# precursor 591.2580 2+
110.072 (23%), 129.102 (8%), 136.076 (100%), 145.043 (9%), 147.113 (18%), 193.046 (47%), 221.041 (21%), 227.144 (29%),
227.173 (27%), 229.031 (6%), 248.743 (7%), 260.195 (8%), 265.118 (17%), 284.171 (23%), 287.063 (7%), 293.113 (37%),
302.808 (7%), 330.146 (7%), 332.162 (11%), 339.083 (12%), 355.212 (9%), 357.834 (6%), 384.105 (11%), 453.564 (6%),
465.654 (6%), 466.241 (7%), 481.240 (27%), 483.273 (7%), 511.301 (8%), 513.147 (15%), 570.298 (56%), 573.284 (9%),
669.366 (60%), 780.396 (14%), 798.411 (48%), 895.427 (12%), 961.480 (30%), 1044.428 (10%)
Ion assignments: 147.113 y(1), 284.171 y(2), 355.212 y(3), 483.273 y(4), 570.298 y(5), 669.366 y(6), 798.411 y(7), 961.480 y(8), 481.240 y(8) 2+, 221.041 b(2), 384.105 b(3), 513.147 b(4), 129.102 y(1)-H2O, 466.241 y(4)-NH3, 780.396 y(7)-H2O, 193.046 a(2), 265.118 internal YE-CO, 293.113 internal YE, 110.072 imm(H), 136.076 imm(Y)
Candidate sequences:
#1 C[Methylthio]AYEVSQAHK	99%
PTMs: methylthio (MMTS) blocking on C1
Chemical formula: C49H76N14O16S2
Monoisotopic mass: 1180.5005 Da
Mass error: +0.8 ppm
Intensity explained: 76%
Backbone bonds with an ion: 8 of 9
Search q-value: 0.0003
Protein: Syntaxin-binding protein 3 (STXBP3, O00186)
Position in protein: 546-555
Observed mass: 1180.501 Da
Order taken from the database: C1-A2

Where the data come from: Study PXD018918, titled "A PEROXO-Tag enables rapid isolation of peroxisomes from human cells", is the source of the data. Sample source (organism): Homo sapiens. The study introduces a peroxisome-targeted 3XHA epitope tag (PEROXO-Tag) and an anti-HA immunoprecipitation workflow for rapid isolation of peroxisomes from HEK293T cells, characterised by proteomics. Conditions of this sample: strain: HEK293T; material: whole-cell lysate; extract: none (whole-cell digest); pool: Control-PEROXO and HA-PEROXO cells combined, high pH fractionated. Proteins were digested with trypsin. The peptides were measured on Q Exactive HF-X.